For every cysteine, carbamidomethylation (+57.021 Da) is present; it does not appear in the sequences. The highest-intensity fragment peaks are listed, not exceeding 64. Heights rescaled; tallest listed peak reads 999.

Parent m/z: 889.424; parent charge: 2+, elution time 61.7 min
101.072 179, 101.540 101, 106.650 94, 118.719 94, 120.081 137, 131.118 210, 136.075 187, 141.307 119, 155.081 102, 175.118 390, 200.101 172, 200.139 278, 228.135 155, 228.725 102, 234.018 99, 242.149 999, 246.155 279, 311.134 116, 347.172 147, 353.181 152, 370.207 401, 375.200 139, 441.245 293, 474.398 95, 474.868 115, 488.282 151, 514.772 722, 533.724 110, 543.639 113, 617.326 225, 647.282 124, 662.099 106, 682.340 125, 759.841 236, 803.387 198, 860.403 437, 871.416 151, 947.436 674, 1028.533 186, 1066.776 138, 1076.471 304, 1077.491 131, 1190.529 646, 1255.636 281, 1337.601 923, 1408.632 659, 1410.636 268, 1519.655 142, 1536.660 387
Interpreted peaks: y1 +R (175.12) | y2 +A (246.16) | y3 +E (375.20) | y4 +L (488.28) | y5 +E (617.33) | y7 +AD (803.39) | y8 +G (860.40) | y9 +S (947.44) | y10 +E (1076.47) | y11 +N (1190.53) | y12 +F (1337.60) | y13 +A (1408.63) | b2 +LQ (242.15) | b3 +Q (370.21) | b4 +A (441.25) | y14-NH3 (1519.66) | y14-H2O^2+ (759.84) | b3-NH3 (353.18) | int. QA (200.10) | int. QAF (347.17) | Imm-Q (101.07) | Imm-F (120.08)
Match: LQQAFNESGADELEAR
How sure: 99%
Other contenders: -
Modified residues: none | Molecular formula: C74H116N22O29 | Calculated mass: 1776.8279 Da

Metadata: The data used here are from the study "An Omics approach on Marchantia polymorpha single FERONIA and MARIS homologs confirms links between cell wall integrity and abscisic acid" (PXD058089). The specimen is from Marchantia polymorpha. The sample: run type: fraction series; material: thallus with rhizoids; pooled conditions: Tak-1, Tak-2, Mpfer-1, Mpmri-1; extract: strong cation exchange fractionation; fraction: SCX fraction 5. The digesting enzyme was trypsin. The instrument in this experiment was Q Exactive Plus; ions were fragmented by HCD.